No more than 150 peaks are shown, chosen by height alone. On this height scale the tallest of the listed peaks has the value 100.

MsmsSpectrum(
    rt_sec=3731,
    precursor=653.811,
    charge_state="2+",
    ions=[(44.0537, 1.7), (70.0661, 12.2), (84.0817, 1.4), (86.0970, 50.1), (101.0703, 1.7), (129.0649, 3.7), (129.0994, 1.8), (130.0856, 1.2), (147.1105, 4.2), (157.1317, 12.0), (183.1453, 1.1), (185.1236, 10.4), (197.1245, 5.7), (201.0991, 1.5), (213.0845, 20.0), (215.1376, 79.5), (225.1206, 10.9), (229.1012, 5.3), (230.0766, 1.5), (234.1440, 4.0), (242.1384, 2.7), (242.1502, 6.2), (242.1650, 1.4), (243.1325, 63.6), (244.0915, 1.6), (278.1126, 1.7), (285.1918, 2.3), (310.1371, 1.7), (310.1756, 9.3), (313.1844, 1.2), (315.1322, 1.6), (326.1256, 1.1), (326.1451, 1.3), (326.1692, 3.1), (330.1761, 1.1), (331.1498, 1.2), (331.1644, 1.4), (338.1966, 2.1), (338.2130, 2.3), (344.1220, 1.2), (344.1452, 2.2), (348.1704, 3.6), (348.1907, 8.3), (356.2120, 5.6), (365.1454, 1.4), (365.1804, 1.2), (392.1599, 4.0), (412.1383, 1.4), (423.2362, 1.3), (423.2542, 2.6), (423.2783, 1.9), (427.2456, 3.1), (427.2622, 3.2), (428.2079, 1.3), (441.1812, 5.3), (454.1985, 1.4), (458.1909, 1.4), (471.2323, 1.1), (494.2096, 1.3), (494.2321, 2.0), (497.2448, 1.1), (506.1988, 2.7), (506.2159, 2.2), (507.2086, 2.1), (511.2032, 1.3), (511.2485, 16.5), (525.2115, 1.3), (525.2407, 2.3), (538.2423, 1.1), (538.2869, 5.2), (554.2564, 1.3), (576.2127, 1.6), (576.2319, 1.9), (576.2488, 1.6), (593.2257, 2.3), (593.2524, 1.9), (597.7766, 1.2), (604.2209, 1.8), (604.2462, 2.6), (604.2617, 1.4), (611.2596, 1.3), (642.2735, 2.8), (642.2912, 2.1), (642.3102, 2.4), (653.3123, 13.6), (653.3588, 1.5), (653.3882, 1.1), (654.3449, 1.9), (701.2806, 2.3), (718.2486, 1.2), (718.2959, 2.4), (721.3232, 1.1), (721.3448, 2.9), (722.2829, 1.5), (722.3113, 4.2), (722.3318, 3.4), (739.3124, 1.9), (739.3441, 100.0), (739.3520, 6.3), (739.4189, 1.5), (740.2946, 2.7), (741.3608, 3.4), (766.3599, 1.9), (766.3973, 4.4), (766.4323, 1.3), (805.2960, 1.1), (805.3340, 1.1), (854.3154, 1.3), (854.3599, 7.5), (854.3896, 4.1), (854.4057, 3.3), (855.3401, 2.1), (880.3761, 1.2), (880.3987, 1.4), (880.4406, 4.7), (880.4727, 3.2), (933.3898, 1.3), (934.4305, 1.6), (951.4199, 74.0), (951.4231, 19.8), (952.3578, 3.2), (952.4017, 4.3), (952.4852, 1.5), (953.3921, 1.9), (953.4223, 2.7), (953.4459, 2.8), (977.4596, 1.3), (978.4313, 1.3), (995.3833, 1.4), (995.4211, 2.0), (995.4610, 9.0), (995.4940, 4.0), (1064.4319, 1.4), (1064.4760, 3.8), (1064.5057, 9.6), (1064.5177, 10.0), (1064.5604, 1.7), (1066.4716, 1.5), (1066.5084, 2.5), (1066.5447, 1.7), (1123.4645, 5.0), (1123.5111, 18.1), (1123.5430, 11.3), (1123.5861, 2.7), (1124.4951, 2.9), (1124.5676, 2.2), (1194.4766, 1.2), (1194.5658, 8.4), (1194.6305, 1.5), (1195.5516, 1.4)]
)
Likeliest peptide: EILPDPMYNSK
How sure: 0.99
PTMs: none
Calculated monoisotopic mass: 1305.6275 Da
Matched intensity: 53%
Bonds covered: 9 of 10
Observed mass: 1305.607 Da
Ion assignments: [(70.0661, "imm P"), (84.0817, "imm K-NH3"), (86.0970, "imm L/I"), (129.0994, "y(1)-H2O"), (130.0856, "y(1)-NH3"), (147.1105, "y(1)"), (213.0845, "internal-PD"), (215.1376, "a(2)"), (225.1206, "b(2)-H2O"), (229.1012, "internal-PM"), (234.1440, "y(2)"), (243.1325, "b(2)"), (278.1126, "internal-YN"), (310.1371, "internal-PDP"), (326.1692, "internal-LPD"), (330.1761, "y(3)-H2O"), (331.1644, "y(3)-NH3"), (338.2130, "b(3)-H2O"), (344.1220, "internal-DPM"), (348.1907, "y(3)"), (356.2120, "b(3)"), (365.1454, "internal-YNS"), (392.1599, "internal-PMY"), (441.1812, "internal-PDPM"), (494.2321, "y(4)-NH3"), (506.1988, "internal-PMYN"), (511.2485, "y(4)"), (604.2462, "internal-PDPMY"), (642.2912, "y(5)"), (721.3448, "y(6)-H2O"), (722.3113, "y(6)-NH3"), (739.3441, "y(6)"), (854.3599, "y(7)"), (951.4231, "y(8)"), (1064.5057, "y(9)")]
Probably mixed in: LAGADNLDDLYK, charge 2, m/z 654.32; its peaks: b(2) 185.1236, b(3) 242.1502, y(2) 310.1756, b(4) 313.1844, y(3) 423.2542, b(5) 428.2079, y(4) 538.2869, y(5) 653.3123, y(6) 766.3973, y(7) 880.4406, y(8) 995.4610, y(9) 1066.5084, y(10) 1123.5111, y(11) 1194.5658

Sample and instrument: Sample details: organism: Lactobacillus reuteri; strain: ATCC 23272; material: cell pellet; time: 60 h growth; medium: MRS broth, anaerobic. Enzymatic digestion was performed using trypsin. Run on TripleTOF 5600.